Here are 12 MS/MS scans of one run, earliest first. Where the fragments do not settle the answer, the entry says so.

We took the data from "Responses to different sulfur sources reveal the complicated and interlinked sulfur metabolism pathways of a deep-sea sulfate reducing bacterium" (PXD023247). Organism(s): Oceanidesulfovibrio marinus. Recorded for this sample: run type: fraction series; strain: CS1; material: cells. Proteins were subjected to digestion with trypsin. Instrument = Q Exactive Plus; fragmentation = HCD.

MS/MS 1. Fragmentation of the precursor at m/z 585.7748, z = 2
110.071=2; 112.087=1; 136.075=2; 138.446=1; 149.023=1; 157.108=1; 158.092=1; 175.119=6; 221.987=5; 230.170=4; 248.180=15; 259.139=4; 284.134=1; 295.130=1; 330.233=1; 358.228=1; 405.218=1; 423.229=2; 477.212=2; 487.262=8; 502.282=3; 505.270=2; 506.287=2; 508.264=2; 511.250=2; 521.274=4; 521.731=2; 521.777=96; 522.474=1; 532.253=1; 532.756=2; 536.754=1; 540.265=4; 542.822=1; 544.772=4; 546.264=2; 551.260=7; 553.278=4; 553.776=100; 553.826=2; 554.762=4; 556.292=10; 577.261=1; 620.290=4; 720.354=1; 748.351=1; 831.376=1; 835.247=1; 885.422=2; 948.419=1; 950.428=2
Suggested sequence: [TMT6plex]-GAM[Oxidation]DQM[Oxidation]TR (probable)
Explained peaks: imm(R-NH3) (112.09) | y1-H2O (157.11) | y1-NH3 (158.09) | y1 (175.12) | whole tag (230.17) | y2-NH3 (259.14) | a2 (330.23) | b2 (358.23) | y4-CH4SO (487.26) | y4 (551.26) | prec-CH4SO^2 (553.78) | b4-CH4SO (556.29) | prec-NH3^2 (577.26) | b4 (620.29) | a5 (720.35) | b5 (748.35)

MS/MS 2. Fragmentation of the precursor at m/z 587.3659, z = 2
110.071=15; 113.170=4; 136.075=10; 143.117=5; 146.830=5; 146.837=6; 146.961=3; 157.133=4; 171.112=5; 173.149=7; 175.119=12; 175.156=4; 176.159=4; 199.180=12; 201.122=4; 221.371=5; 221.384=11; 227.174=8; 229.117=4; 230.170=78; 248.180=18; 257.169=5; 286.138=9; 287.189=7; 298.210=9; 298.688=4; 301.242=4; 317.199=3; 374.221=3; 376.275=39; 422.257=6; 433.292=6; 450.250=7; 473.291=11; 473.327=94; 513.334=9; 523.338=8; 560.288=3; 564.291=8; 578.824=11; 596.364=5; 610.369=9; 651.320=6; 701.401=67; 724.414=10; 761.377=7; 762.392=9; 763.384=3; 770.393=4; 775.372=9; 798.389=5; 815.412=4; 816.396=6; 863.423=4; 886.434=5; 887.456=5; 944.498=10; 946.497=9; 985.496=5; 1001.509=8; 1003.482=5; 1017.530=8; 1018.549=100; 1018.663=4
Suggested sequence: [TMT6plex]-SGVIDPK[TMT6plex] (uncertain)
Explained peaks: whole tag (230.17) | b1 (317.20) | b2 (374.22) | y1 (376.28) | b3 (473.29) | y2 (473.33) | b5 (701.40)

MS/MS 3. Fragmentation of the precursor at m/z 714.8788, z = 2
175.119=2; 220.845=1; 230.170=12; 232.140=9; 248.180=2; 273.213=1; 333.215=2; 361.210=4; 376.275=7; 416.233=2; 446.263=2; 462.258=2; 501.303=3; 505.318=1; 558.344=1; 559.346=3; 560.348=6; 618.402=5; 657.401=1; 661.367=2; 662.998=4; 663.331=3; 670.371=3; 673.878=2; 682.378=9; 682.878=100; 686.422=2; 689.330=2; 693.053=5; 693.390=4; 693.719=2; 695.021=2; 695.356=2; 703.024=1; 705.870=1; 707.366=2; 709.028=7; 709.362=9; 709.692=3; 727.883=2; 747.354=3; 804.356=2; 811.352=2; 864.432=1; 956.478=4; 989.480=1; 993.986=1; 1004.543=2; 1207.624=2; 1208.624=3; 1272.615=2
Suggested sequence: [TMT6plex]-MTSM[Oxidation]DLEK[TMT6plex] (probable)
Explained peaks: whole tag (230.17) | a1 (333.22) | b1 (361.21) | y1 (376.28) | b2 (462.26) | y2 (505.32) | y3 (618.40) | prec-CH4SO^2 (682.88) | prec-H2O^2 (705.87) | b5-CH4SO (747.35) | b5 (811.35) | b7-CH4SO (989.48) | y7-CH4SO (1004.54)

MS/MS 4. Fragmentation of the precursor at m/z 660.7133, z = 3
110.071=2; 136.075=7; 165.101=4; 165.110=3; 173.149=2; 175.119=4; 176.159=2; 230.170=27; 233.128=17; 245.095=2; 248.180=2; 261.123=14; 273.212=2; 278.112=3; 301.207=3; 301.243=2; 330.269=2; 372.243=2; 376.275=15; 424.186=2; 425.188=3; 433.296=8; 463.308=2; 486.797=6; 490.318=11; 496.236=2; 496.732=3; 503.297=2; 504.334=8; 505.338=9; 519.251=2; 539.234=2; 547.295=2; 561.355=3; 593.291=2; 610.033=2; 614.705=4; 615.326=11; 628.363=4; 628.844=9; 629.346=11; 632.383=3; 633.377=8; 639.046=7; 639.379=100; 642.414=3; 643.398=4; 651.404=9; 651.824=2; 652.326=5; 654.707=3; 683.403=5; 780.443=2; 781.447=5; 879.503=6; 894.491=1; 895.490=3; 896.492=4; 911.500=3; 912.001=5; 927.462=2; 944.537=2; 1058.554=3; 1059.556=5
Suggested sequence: [TMT6plex]-AAQDK[TMT6plex]PGMM[Oxidation]LSK[TMT6plex] (favoured); or [TMT6plex]-AAQDK[TMT6plex]PGM[Oxidation]MLSK[TMT6plex] (outside chance)
These differ only in where the modification sits.
Explained peaks (first sequence): whole tag (230.17) | a1 (273.21) | b1 (301.21) | b2 (372.24) | y1 (376.28) | y2 (463.31) | b5^2 (486.80) | b4 (615.33) | b8^2 (629.35) | prec-CH4SO^3 (639.38) | y8-CH4SO^2 (651.40) | prec-H2O^3 (654.71) | y8^2 (683.40) | y7-CH4SO (944.54)

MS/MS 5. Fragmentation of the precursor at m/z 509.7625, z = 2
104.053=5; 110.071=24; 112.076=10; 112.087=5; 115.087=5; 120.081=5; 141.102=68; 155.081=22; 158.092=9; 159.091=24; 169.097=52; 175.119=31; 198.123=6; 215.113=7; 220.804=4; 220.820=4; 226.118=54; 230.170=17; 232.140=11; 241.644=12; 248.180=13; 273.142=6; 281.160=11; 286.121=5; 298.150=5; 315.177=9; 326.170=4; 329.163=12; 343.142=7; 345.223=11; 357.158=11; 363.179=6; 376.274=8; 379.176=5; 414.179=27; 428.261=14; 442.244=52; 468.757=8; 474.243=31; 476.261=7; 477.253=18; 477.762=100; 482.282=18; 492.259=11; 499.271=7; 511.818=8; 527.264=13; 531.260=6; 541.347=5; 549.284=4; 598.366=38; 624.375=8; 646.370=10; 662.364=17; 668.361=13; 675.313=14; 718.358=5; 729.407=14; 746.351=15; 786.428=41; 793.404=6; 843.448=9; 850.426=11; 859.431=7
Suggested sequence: no reliable match

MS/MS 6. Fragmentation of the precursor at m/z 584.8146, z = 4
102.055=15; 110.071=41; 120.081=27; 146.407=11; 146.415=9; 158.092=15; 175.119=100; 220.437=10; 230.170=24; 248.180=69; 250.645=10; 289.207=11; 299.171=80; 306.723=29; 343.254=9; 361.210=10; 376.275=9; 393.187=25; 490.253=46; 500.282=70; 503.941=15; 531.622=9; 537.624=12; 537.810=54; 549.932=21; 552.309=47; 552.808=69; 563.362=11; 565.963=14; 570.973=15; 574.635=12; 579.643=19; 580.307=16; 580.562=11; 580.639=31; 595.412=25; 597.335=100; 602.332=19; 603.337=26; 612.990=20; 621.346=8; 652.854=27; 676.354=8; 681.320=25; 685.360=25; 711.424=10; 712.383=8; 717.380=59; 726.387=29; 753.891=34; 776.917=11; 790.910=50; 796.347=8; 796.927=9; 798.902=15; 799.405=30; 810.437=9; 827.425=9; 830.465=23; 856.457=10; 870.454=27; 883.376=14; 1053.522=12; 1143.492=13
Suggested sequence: none found

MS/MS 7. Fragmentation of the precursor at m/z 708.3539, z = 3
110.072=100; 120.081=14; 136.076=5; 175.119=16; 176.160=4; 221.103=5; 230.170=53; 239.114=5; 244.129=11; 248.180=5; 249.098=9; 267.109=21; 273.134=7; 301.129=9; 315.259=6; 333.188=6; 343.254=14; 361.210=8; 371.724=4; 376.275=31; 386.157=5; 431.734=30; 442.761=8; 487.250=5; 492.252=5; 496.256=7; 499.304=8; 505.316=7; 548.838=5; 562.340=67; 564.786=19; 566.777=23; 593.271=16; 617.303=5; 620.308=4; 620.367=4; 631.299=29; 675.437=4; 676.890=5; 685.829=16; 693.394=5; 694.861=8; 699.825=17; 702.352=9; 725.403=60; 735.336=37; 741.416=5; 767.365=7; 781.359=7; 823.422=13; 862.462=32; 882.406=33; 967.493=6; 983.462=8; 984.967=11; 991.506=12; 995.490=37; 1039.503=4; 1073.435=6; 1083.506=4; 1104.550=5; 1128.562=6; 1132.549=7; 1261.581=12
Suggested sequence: [TMT6plex]-MMQDFIHEHYGEK[TMT6plex] (secure)
Explained peaks: imm(H) (110.07) | imm(F) (120.08) | imm(Y) (136.08) | whole tag (230.17) | int(HE-CO) (239.11) | int(HE-H2O) (249.10) | int(HE) (267.11) | int(HY-CO) (273.13) | int(HY) (301.13) | b1 (361.21) | y1 (376.28) | y5^2 (431.73) | y6-H2O^2 (487.25) | b2 (492.25) | y6^2 (496.26) | y2 (505.32) | y3 (562.34) | y7^2 (564.79) | b7^2 (566.78) | b3 (620.31) | b8^2 (631.30) | y9^2 (694.86) | b9^2 (699.83) | prec-H2O^3 (702.35) | y4 (725.40) | b4 (735.34) | b10^2 (781.36) | y5 (862.46) | b5 (882.41) | a6 (967.49) | y6 (991.51) | b6 (995.49) | a7 (1104.55) | y7 (1128.56) | b7 (1132.55) | b8 (1261.58)

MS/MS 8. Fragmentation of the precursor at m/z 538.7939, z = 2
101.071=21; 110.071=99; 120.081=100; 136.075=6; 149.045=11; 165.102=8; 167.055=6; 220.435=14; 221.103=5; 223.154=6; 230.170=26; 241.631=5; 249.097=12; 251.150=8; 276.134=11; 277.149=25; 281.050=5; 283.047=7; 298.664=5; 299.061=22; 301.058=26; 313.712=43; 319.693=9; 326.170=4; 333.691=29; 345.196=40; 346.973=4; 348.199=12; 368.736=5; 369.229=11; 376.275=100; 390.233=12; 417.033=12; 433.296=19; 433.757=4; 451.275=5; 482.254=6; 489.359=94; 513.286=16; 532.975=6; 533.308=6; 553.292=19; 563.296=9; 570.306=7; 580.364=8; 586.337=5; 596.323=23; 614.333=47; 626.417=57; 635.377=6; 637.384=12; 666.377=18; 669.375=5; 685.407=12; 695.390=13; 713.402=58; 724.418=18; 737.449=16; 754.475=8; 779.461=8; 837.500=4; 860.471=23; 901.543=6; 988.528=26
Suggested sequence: none found

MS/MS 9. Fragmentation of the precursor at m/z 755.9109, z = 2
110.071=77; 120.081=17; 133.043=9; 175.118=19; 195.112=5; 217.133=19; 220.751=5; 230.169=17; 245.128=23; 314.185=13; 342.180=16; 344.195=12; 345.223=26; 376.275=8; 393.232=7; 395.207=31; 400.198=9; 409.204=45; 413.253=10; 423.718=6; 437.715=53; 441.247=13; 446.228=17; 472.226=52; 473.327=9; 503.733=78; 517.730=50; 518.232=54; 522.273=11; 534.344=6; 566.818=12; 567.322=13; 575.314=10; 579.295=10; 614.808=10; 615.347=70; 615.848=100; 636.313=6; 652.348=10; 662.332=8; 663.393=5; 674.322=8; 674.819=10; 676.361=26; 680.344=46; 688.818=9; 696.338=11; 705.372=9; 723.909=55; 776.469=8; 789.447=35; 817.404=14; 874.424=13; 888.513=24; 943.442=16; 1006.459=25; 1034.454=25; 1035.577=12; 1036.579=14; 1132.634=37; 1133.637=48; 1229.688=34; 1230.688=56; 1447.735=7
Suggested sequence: [TMT6plex]-GFVGDM[Oxidation]WPK[TMT6plex] (probable)
Explained peaks: imm(F) (120.08) | whole tag (230.17) | y1 (376.28) | y4-NH3^2 (395.21) | y2 (473.33) | b5 (705.37) | prec-CH4SO^2 (723.91)
Probably co-isolated: [TMT6plex]-YEGTHGC[Carbamidomethyl]PPFVLTTEGLR [z=3] - y1 (175.12) | y3 (345.22) | b2 (522.27) | y5 (575.31) | b3 (579.30) | y6 (676.36) | b4 (680.34) | y7 (789.45) | b5 (817.40) | b6 (874.42) | y8 (888.51) | b7 (1034.45) | y9 (1035.58) | y10 (1132.63) | y11 (1229.69)

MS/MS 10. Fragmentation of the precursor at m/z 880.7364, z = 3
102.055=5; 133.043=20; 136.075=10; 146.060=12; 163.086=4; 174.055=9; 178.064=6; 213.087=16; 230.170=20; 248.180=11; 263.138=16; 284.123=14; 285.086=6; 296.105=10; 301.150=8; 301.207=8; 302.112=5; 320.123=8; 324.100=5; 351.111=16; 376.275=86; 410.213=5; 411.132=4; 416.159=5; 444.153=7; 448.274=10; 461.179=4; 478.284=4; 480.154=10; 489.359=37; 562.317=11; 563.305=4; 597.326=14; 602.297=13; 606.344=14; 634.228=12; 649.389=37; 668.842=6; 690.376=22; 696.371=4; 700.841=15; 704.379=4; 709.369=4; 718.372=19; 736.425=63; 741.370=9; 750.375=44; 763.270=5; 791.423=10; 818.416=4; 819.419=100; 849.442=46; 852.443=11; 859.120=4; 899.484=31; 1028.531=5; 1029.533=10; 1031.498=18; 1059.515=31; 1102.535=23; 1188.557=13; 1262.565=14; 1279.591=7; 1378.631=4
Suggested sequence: unidentified

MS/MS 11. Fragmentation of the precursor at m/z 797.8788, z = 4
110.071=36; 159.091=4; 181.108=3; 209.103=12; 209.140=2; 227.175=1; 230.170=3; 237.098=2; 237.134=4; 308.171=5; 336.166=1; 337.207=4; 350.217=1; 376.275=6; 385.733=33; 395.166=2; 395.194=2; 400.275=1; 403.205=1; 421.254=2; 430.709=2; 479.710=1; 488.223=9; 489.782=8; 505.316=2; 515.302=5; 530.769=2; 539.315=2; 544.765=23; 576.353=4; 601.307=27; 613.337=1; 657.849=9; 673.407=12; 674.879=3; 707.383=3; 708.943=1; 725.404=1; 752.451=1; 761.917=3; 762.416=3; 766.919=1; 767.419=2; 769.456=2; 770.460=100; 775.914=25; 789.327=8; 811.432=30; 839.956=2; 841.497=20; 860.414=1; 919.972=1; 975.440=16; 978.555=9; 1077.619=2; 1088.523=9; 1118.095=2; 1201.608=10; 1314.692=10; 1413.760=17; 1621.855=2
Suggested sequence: [TMT6plex]-K[TMT6plex]FDIEAADTTQC[Carbamidomethyl]WM[Oxidation]DIPC[Carbamidomethyl]EGGNR (probable)
Explained peaks: imm(W) (159.09) | whole tag (230.17) | y7^2 (395.17) | y4 (403.21) | b8^2 (674.88) | b9^2 (725.40) | b10-H2O^2 (766.92) | b10-NH3^2 (767.42) | y7 (789.33) | b11^2 (839.96) | b12^2 (919.97)

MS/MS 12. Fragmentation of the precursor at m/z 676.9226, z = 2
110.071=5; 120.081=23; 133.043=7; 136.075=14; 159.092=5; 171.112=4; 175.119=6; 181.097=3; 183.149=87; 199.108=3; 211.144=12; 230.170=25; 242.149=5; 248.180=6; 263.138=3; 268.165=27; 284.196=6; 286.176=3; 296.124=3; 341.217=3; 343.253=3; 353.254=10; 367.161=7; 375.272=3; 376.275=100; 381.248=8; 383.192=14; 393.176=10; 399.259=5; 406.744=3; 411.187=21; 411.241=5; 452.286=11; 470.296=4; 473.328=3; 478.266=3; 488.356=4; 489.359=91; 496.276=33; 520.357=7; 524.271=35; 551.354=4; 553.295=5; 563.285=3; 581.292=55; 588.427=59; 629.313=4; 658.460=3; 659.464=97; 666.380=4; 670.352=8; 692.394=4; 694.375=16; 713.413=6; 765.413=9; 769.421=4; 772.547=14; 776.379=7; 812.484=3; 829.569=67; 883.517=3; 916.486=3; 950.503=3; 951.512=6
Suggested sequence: [TMT6plex]-FM[Oxidation]LQVIK[TMT6plex] (outside chance)
Explained peaks: imm(F) (120.08) | whole tag (230.17) | int(LQ) (242.15) | int(LQV) (341.22) | y1 (376.28) | y2 (489.36) | a2 (496.28) | b2 (524.27) | y3 (588.43) | b4 (765.41) | y5 (829.57)